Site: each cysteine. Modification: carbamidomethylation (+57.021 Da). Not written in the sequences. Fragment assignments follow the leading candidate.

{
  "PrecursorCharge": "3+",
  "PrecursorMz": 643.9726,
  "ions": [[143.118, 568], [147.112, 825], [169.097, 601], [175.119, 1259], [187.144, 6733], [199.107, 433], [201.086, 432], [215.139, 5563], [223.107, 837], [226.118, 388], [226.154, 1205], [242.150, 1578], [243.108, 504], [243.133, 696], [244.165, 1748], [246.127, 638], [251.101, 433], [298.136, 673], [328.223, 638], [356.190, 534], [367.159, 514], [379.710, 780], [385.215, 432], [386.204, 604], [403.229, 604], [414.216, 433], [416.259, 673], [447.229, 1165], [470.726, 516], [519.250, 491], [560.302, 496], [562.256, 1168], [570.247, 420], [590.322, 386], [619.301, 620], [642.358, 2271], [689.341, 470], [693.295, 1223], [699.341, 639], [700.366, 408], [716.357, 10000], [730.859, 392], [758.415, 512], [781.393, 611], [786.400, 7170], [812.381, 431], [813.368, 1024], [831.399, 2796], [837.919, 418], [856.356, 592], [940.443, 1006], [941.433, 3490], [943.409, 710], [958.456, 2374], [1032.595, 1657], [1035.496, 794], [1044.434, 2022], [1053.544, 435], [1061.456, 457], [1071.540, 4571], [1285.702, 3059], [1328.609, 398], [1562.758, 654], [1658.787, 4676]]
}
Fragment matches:
y1: 147.112
y2: 244.165
y6: 560.302
y7: 689.341
y8: 786.400
y11: 1053.544
b2: 201.086
y2-H2O: 226.154
Peptide call: AETSEGSGSAPAVPEASASPK (prob. 0.90)
Modified residues: none | Calculated mass: 1928.8963 Da | Precursor error: -0.2 ppm | Protein: Methyl-CpG-binding protein 2 (MECP2, P51608) | Residues: 62-82 | Stretches of unproven order: A1-E2, T3-A10, P11-V13, A16-S19

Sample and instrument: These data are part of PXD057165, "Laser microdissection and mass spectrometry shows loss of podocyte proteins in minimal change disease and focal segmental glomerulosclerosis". Sample from Homo sapiens. The sample: material: kidney glomeruli (laser-microdissected, FFPE biopsy); clinical group: membranous nephropathy. The digestion used trypsin. Instrument used: Q Exactive.